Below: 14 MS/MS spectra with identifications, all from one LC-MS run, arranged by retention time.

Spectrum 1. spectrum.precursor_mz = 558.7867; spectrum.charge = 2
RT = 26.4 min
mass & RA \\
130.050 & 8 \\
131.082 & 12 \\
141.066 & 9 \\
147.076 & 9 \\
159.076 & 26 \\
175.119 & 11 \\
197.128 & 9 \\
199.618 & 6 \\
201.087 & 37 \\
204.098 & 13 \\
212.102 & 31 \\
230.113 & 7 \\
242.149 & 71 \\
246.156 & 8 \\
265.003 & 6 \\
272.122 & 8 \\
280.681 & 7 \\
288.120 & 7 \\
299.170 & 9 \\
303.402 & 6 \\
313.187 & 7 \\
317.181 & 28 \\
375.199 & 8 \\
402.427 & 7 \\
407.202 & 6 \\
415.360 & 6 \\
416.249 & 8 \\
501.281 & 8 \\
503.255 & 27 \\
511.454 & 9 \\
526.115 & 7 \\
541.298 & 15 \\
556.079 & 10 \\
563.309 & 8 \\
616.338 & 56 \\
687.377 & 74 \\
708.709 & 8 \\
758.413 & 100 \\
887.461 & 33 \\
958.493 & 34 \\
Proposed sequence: ASAEAALQEAR [99%]
Cleavages seen: 9 of 10 | Protein match: Secretion protein HlyD (THSYN_31480, A0A2K8UIT2)
Peak identities: a2 at 131.082; b2-H2O at 141.066; b2 at 159.076; y1 at 175.119; int. AE at 201.087; b3-H2O at 212.102; b3 at 230.113; int. LQ at 242.149; y2 at 246.156; int. AEA at 272.122; int. SAE at 288.120; int. ALQ at 313.187; y3 at 375.199; y4 at 503.255; y5 at 616.338; y6 at 687.377; y7 at 758.413; y8 at 887.461; y9 at 958.493

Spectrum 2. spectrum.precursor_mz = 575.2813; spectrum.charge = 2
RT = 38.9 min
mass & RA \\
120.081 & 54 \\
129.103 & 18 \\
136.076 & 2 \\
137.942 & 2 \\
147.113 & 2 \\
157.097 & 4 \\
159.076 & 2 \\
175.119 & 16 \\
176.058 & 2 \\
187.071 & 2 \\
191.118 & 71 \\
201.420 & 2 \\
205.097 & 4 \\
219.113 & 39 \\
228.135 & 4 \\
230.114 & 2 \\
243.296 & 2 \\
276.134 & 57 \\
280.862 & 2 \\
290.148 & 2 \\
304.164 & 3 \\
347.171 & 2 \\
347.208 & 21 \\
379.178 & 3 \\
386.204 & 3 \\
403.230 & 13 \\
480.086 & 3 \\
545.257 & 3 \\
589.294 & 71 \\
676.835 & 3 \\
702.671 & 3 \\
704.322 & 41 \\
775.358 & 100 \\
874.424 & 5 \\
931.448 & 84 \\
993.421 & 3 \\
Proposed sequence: AFGVADGEVER [99%]
Cleavages seen: 8 of 10 | Protein match: Trigger factor (tig, A0A2K8UC42)
Peak identities: immonium F at 120.081; int. GV-CO at 129.103; int. GV at 157.097; int. AD-CO at 159.076; y1 at 175.119; int. AD at 187.071; a2 at 191.118; int. FG at 205.097; b2 at 219.113; int. GVA at 228.135; b3 at 276.134; y2 at 304.164; y7-H2O++ at 379.178; y3-NH3 at 386.204; y3 at 403.230; y5 at 589.294; y6 at 704.322; y7 at 775.358; y8 at 874.424; y9 at 931.448

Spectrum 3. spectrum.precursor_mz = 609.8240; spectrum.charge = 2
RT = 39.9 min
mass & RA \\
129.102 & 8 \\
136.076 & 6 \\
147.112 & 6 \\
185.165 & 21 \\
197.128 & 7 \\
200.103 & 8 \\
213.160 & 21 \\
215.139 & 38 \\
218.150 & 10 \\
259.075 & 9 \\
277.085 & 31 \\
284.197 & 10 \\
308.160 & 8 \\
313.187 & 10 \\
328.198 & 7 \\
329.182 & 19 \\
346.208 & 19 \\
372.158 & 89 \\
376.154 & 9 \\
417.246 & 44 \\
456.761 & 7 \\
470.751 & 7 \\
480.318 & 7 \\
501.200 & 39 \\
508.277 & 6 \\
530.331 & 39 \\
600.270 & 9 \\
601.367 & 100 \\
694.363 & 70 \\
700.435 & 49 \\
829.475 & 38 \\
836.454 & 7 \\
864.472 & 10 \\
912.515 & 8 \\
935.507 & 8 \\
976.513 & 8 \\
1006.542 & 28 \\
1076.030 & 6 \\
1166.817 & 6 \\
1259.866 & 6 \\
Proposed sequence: EIM[+15.9949]EVALAQAK [99%]
Cleavages seen: 9 of 10 | Protein match: Polyribonucleotide nucleotidyltransferase (pnp, A0A2K8U6C0)
Peak identities: y1-H2O at 129.102; y1 at 147.112; int. AQ at 200.103; a2 at 215.139; y2 at 218.150; int. M[+15.9949]E-H2O at 259.075; int. M[+15.9949]E at 277.085; int. LAQ at 313.187; y3-H2O at 328.198; y3-NH3 at 329.182; y3 at 346.208; b3-H2O at 372.158; int. M[+15.9949]EV at 376.154; y4 at 417.246; b4-H2O at 501.200; y5 at 530.331; b5-H2O at 600.270; y6 at 601.367; y7 at 700.435; y8 at 829.475; y9-CH4SO at 912.515; y9 at 976.513
Likely also present: LVAAGIPNNPPR (2+, m/z 609.85): b2 at 213.160; b3 at 284.197; y6 at 694.363; y8 at 864.472; y9 at 935.507; y10 at 1006.542

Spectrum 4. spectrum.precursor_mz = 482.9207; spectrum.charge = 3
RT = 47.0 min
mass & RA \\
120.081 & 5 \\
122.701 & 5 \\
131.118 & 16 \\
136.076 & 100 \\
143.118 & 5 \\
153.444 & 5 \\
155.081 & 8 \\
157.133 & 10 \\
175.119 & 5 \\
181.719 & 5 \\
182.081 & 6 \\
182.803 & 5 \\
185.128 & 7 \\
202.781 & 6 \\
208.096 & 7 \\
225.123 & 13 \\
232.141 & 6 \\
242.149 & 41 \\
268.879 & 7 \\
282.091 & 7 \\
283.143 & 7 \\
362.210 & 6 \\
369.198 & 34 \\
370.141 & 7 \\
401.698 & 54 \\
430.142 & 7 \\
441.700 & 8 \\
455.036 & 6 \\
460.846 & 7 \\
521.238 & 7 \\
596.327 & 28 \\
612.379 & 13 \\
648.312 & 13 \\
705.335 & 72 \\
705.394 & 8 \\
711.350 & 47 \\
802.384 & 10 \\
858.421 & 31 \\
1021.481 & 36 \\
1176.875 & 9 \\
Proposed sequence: LQALYFDQVHGR [99%]
Cleavages seen: 8 of 11 | Protein match: Branched-chain-amino-acid aminotransferase (ilvE, A0A2K8U301)
Peak identities: immonium F at 120.081; immonium Y at 136.076; int. AL-CO at 157.133; y1 at 175.119; int. AL at 185.128; b2-NH3 at 225.123; y2 at 232.141; b2 at 242.149; y3 at 369.198; y5 at 596.327; y6 at 711.350; y7 at 858.421; y8 at 1021.481

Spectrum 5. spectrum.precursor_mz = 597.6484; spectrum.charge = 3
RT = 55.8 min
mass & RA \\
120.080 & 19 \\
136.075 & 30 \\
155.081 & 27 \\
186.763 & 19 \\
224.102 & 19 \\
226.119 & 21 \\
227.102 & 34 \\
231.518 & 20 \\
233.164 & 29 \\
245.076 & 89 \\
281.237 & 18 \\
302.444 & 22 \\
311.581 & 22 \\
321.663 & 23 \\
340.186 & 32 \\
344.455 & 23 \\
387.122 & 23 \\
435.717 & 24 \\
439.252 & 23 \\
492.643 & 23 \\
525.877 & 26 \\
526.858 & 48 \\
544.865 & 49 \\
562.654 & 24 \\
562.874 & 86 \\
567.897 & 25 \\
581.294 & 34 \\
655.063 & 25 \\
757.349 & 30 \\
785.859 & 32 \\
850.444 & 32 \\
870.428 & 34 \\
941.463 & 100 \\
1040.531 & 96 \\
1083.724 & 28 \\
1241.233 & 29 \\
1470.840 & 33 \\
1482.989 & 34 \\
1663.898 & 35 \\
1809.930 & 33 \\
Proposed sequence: APGSPELVVALDEHATGK [90%]
Cleavages seen: 6 of 17 | Protein match: TerD domain-containing protein (THSYN_05190, A0A2K8U488)
Peak identities: b3 at 226.119; y6++ at 321.663; int. PEL at 340.186; y8++ at 435.717; int. PELV at 439.252; int. PGSPEL at 581.294; y7 at 757.349; y8 at 870.428; y9 at 941.463; y10 at 1040.531

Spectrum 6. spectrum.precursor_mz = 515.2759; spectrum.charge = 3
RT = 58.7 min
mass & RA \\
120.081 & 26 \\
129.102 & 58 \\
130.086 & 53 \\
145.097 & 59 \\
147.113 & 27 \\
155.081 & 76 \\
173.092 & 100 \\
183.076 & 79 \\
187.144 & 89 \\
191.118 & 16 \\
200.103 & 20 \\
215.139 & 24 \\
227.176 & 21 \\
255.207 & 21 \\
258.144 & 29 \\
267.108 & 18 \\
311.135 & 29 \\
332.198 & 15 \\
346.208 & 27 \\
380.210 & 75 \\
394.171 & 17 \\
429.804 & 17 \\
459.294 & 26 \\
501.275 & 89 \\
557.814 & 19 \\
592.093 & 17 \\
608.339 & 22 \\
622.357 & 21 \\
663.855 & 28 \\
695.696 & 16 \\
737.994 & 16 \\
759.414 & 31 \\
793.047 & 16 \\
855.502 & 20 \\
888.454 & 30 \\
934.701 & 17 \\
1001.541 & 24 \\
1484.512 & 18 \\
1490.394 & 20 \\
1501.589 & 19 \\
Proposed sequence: EAQTLLEHYLAQK [99%]
Cleavages seen: 9 of 12 | Protein match: HPt domain-containing protein (THSYN_07815, A0A2K8U5K3)
Peak identities: y1-H2O at 129.102; y1-NH3 at 130.086; y1 at 147.113; a2 at 173.092; b2-H2O at 183.076; int. TL-CO at 187.144; int. AQ at 200.103; int. TL at 215.139; int. LL at 227.176; y2-NH3 at 258.144; int. EH at 267.108; b3-H2O at 311.135; y3 at 346.208; y6++ at 380.210; y4 at 459.294; y8++ at 501.275; y9++ at 557.814; y10++ at 608.339; y5 at 622.357; y11-NH3++ at 663.855; y6 at 759.414; y7 at 888.454; y8 at 1001.541

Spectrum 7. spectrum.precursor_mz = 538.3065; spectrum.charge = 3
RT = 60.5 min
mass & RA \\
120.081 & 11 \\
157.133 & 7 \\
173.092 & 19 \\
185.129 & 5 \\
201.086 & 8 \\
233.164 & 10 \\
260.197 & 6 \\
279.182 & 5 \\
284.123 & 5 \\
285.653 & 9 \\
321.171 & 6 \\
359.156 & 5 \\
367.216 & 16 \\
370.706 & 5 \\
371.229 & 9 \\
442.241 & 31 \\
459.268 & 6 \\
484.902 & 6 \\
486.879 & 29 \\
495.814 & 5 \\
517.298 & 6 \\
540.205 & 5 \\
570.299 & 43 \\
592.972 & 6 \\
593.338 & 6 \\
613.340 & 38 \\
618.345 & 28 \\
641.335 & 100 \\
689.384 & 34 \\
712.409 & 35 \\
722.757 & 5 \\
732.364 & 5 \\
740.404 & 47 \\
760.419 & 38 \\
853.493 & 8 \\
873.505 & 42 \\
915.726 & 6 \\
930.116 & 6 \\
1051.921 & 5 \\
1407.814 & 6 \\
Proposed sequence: RGIDQAVIAATEQLK [99%]
Cleavages seen: 9 of 14 | Protein match: Chaperonin GroEL (groEL, A0A2K8U353)
Peak identities: int. IA-CO at 157.133; int. AT at 173.092; int. IA at 185.129; y2 at 260.197; b5++ at 285.653; b6++ at 321.171; int. TEQ at 359.156; b7++ at 370.706; y3-NH3 at 371.229; b4 at 442.241; y4 at 517.298; b5 at 570.299; a6 at 613.340; y5 at 618.345; b6 at 641.335; y6 at 689.384; a7 at 712.409; b7 at 740.404; y7 at 760.419; b8 at 853.493; y8 at 873.505

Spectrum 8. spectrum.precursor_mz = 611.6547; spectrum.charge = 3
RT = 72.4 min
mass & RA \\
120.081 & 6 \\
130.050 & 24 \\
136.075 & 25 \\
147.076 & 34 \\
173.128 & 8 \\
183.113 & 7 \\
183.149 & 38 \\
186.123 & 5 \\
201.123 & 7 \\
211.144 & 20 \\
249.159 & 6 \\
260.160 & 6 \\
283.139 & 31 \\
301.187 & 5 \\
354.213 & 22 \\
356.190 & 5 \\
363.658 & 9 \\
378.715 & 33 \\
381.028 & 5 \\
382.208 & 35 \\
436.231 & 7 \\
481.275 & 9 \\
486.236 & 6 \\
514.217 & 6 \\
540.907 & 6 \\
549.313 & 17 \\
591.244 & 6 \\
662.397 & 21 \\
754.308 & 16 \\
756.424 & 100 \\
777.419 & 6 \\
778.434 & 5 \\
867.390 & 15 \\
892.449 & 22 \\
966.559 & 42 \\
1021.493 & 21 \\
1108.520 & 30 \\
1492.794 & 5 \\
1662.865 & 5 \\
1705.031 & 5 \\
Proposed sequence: IADSM[+15.9949]GYIPLPANVVEK [90%]
Cleavages seen: 4 of 16 | Protein match: Phosphate-binding protein PstS (THSYN_30830, A0A2K8UII5)
Peak identities: immonium Y at 136.075; int. PAN at 283.139; y7++ at 378.715; int. PANV at 382.208; int. PANVV at 481.275; b6 at 591.244; b7 at 754.308; y7 at 756.424; b8 at 867.390; y9 at 966.559

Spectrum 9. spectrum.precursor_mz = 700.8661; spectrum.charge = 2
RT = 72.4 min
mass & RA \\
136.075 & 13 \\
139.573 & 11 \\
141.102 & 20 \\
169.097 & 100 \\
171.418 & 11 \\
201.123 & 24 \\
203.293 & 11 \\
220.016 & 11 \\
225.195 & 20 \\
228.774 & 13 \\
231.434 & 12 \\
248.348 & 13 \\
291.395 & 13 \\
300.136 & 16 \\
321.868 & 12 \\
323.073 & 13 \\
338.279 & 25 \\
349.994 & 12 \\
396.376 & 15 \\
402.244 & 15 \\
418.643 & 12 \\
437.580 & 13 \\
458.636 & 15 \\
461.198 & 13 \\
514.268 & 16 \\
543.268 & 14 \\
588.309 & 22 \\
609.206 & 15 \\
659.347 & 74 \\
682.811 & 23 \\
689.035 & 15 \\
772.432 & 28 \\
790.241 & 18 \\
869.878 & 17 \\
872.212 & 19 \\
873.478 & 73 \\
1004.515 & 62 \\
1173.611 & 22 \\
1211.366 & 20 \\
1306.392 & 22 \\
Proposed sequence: DLPAMTLAADQVR [99%]
Cleavages seen: 6 of 12 | Protein match: Signal transduction protein (THSYN_20750, A0A2K8UC06)
Peak identities: a2 at 201.123; int. PAM at 300.136; y3 at 402.244; int. PAMTL at 514.268; y5 at 588.309; y6 at 659.347; y7 at 772.432; y8 at 873.478; y9 at 1004.515

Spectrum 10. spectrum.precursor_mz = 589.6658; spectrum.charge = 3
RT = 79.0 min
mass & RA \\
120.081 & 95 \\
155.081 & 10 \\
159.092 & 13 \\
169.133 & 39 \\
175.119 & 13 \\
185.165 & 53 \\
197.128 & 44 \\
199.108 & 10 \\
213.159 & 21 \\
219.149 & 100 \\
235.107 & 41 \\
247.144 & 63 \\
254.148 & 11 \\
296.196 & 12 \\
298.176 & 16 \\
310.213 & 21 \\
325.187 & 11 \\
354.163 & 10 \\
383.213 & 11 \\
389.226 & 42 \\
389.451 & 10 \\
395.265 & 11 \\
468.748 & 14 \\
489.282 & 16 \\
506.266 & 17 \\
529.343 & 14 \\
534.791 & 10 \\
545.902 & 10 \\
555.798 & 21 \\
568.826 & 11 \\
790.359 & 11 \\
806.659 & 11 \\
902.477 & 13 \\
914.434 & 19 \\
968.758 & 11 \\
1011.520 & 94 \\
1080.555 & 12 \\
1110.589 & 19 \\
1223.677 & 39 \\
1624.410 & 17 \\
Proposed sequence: FVTPVLVGDLTELHAR [90%]
Cleavages seen: 6 of 15 | Protein match: Acyl-CoA thioesterase (THSYN_26305, A0A2K8UG53)
Peak identities: immonium F at 120.081; int. PV-CO at 169.133; y1 at 175.119; int. VL-CO at 185.165; int. PV at 197.128; int. TP at 199.108; int. VL at 213.159; a2 at 219.149; b2 at 247.144; int. VTP at 298.176; int. PVL at 310.213; y3 at 383.213; y8-H2O++ at 468.748; y9++ at 506.266; y10++ at 555.798; y9 at 1011.520; y10 at 1110.589; y11 at 1223.677

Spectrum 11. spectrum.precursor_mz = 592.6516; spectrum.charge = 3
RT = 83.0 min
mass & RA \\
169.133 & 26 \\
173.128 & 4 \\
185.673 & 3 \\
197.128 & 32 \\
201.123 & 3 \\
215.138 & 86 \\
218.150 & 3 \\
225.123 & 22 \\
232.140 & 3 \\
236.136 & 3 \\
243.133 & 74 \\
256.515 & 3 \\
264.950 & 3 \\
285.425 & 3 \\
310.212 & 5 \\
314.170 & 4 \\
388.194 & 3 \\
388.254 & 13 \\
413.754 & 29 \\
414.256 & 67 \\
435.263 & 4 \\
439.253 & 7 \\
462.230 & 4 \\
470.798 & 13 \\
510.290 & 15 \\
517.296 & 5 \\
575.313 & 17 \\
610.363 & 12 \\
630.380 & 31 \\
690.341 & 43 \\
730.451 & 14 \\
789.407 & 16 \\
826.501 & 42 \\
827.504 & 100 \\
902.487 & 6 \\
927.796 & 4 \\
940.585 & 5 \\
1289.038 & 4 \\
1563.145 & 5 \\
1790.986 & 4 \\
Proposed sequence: LSATTTEAVLVDLETGR [90%]
Cleavages seen: 6 of 16 | Protein match: Copper-binding protein (THSYN_08140, A0A2K8U5R4)
Peak identities: a2 at 173.128; b2 at 201.123; y2 at 232.140; y4 at 462.230; y6 at 690.341; y7 at 789.407; y8 at 902.487
Likely also present: ELLPVLEAVAK (2+, m/z 591.36): y2 at 218.150; b2 at 243.133; y4 at 388.254; y5 at 517.296; y6 at 630.380; y8 at 826.501

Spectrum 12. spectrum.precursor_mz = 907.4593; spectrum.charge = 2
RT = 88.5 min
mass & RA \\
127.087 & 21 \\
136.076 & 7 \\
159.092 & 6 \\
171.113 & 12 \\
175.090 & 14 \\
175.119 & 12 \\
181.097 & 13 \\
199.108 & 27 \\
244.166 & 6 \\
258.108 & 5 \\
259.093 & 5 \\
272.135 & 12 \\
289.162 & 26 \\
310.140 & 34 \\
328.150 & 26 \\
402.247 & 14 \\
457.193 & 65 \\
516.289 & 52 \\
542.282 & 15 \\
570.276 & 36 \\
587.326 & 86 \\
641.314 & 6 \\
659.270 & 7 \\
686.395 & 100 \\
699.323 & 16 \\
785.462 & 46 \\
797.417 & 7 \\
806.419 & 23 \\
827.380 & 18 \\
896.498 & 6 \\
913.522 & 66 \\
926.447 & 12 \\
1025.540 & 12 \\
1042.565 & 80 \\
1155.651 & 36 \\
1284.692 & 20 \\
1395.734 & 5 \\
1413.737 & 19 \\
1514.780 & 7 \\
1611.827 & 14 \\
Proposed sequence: AMPTEELEQVVANINR [99%]
Cleavages seen: 14 of 15 | Protein match: Isochorismatase (THSYN_24295, A0A2K8UE59)
Peak identities: int. VA at 171.113; a2 at 175.090; y1 at 175.119; int. PT-H2O at 181.097; int. PT at 199.108; int. EQ at 258.108; int. EE at 259.093; y2-NH3 at 272.135; y2 at 289.162; int. PTE-H2O at 310.140; int. PTE at 328.150; y3 at 402.247; int. PTEE at 457.193; y4 at 516.289; int. PTEEL at 570.276; y5 at 587.326; b6 at 659.270; y6 at 686.395; int. PTEELE at 699.323; y7 at 785.462; y14-H2O++ at 797.417; y14++ at 806.419; y8-NH3 at 896.498; y8 at 913.522; y9-NH3 at 1025.540; y9 at 1042.565; y10 at 1155.651; y11 at 1284.692; y12-H2O at 1395.734; y12 at 1413.737; y13 at 1514.780; y14 at 1611.827

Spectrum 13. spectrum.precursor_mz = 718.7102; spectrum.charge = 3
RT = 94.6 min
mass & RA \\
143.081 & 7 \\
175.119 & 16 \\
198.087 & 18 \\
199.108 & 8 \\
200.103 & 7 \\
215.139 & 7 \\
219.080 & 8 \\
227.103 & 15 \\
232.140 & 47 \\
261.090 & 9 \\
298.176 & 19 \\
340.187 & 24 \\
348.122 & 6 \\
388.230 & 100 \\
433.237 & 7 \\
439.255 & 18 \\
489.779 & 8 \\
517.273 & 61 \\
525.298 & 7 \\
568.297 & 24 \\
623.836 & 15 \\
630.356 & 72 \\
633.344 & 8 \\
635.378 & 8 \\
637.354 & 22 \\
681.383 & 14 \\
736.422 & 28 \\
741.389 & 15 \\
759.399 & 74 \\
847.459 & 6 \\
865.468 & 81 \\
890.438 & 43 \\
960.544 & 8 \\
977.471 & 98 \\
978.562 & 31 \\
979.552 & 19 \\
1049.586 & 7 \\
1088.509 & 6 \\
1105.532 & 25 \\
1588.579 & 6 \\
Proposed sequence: TPVPELVELAQSMEIEGVGR [99%]
Cleavages seen: 14 of 19 | Protein match: Transcription termination factor Rho (rho, A0A2K8U8D0)
Peak identities: y1 at 175.119; b2 at 199.108; int. AQ at 200.103; int. SM at 219.080; int. PE at 227.103; y2 at 232.140; int. ME at 261.090; b3 at 298.176; int. PEL at 340.187; int. SME at 348.122; y4 at 388.230; int. VPEL at 439.255; y5 at 517.273; int. PELVE at 568.297; y6 at 630.356; int. PVPELV at 635.378; b6 at 637.354; int. PELVEL at 681.383; b7 at 736.422; y7-H2O at 741.389; y7 at 759.399; b8-H2O at 847.459; b8 at 865.468; y8 at 890.438; b9-H2O at 960.544; y9 at 977.471; b10 at 1049.586; y10-NH3 at 1088.509; y10 at 1105.532

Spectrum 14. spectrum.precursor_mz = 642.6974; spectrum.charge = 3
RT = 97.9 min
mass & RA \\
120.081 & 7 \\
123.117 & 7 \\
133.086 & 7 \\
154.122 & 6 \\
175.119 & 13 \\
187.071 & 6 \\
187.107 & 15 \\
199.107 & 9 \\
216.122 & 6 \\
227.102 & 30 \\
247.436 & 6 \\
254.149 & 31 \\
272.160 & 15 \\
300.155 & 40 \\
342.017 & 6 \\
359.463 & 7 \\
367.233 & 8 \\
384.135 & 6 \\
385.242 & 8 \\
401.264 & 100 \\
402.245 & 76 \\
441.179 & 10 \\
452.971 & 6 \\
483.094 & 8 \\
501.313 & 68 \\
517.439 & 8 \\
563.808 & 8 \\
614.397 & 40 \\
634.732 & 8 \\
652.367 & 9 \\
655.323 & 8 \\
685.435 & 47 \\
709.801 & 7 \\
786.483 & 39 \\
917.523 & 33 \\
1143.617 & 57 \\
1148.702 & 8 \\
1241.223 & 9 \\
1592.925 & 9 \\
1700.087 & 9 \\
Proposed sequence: ADLLGLTVPEMTALVGGLR [99%]
Cleavages seen: 10 of 18 | Protein match: Catalase-peroxidase (katG, A0A2K8U2Z3)
Peak identities: y1 at 175.119; b2 at 187.071; int. PE-CO at 199.107; int. PE at 227.102; a3 at 272.160; b3 at 300.155; int. LGLT at 385.242; y4 at 402.245; y5 at 501.313; y6 at 614.397; y7 at 685.435; y8 at 786.483; y9 at 917.523; y11 at 1143.617

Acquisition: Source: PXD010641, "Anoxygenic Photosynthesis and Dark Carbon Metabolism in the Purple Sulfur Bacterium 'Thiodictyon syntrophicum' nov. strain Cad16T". The sample was sourced from Candidatus Thiodictyon syntrophicum str. Cad16. Cell pellets lysed in sodium deoxycholate, sonicated, digested with iST kit; nanoLC C18 column, Q Exactive DDA, label-free quantification with MaxQuant. Sample conditions: strain: Cad16T; genome: GCA_002813775.1; material: cells from in situ dialysis bag culture; medium: autotrophic Pfennig's medium II; setting: Lake Cadagno chemocline, in situ. Enzyme used for proteolysis: trypsin. The measurements used Q Exactive as the mass spectrometer and HCD for fragmentation.